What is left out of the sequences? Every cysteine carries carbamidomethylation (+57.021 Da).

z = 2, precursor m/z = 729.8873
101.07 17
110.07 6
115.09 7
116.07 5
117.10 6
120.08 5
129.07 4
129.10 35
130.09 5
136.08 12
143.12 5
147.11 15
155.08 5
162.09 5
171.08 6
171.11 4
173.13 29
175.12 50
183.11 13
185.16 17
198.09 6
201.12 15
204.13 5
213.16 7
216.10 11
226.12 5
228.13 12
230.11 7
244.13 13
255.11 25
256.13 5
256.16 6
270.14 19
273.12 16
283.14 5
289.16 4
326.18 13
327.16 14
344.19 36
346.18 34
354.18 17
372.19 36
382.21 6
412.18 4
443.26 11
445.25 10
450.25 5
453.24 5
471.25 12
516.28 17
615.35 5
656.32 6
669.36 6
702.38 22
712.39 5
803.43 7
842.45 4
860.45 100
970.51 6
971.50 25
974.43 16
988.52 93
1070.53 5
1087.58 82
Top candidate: GASGVVQGTSVAVGNR
How sure: 99%
Close rivals: none
Modifications: none; Elemental formula: C59H103N21O22; Calculated monoisotopic mass: 1457.7587 Da; Precursor mass error: +1.0 ppm; Matched intensity: 66%; Residues whose order the peaks leave open: G1-A2
Marked peaks:
101.07 17 a2
110.07 6 ?
115.09 7 ?
116.07 5 ?
117.10 6 ?
120.08 5 ?
129.07 4 b2
129.10 35 ?
130.09 5 ?
136.08 12 ?
143.12 5 internal VA-CO
147.11 15 ?
155.08 5 ?
162.09 5 ?
171.08 6 ?
171.11 4 internal VA
173.13 29 ?
175.12 50 y1
183.11 13 ?
185.16 17 ?
198.09 6 b3-H2O
201.12 15 ?
204.13 5 ?
213.16 7 ?
216.10 11 b3
226.12 5 internal SGV-H2O
228.13 12 internal VQ
230.11 7 ?
244.13 13 internal SGV
255.11 25 b4-H2O
256.13 5 ?
256.16 6 internal GVV
270.14 19 ?
273.12 16 b4
283.14 5 ?
289.16 4 y2
326.18 13 ?
327.16 14 ?
344.19 36 a5
346.18 34 y3
354.18 17 b5-H2O
372.19 36 b5
382.21 6 ?
412.18 4 ?
443.26 11 a6
445.25 10 y4
450.25 5 ?
453.24 5 b6-H2O
471.25 12 b6
516.28 17 y5
615.35 5 y6
656.32 6 ?
669.36 6 ?
702.38 22 y7
712.39 5 ?
803.43 7 y8
842.45 4 ?
860.45 100 y9
970.51 6 y10-H2O
971.50 25 ?
974.43 16 ?
988.52 93 y10
1070.53 5 ?
1087.58 82 y11

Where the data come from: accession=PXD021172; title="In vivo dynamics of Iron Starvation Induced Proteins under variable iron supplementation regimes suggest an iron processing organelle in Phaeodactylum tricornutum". Species sampled: Phaeodactylum tricornutum. The peptides come from proteins digested with trypsin. Instrument | Q Exactive Plus.